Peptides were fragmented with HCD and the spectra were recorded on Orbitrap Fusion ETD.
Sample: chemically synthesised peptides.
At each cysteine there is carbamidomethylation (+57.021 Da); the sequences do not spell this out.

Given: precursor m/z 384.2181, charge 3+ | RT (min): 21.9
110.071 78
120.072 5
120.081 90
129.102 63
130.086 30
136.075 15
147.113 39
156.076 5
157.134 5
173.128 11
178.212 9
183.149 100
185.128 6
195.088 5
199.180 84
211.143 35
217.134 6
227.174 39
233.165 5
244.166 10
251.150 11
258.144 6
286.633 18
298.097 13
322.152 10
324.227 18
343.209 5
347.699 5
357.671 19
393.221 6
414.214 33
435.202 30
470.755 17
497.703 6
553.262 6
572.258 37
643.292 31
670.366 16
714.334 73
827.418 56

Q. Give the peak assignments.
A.
mz,ion
147.113,y1 +K
435.202,y3 +CQ
572.258,y4 +H
286.633,y4 2+
643.292,y5 +A
322.152,y5 2+
714.334,y6 +A
357.671,y6 2+
827.418,y7 +L
414.214,y7 2+
470.755,y8 2+ +I
211.143,b2 +PI
324.227,b3 +I
129.102,y1-H2O
130.086,y1-NH3
258.144,y2-NH3
183.149,a2
157.134,int. LA-CO
185.128,int. LA
199.180,int. II-CO
227.174,int. II
298.097,int. HC
393.221,int. LAAH
110.071,Imm-H

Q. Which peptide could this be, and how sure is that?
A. PIILAAHCQK
Confidence: near certain, 99%

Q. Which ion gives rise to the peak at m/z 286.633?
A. At m/z 286.633 the ion is y4 2+, which denotes the last 4 residues (HCQK), charge 2+.

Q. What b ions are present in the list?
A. b2 and b3.

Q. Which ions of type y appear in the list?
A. y1, y3, y4, y5, y6, y7 and y8.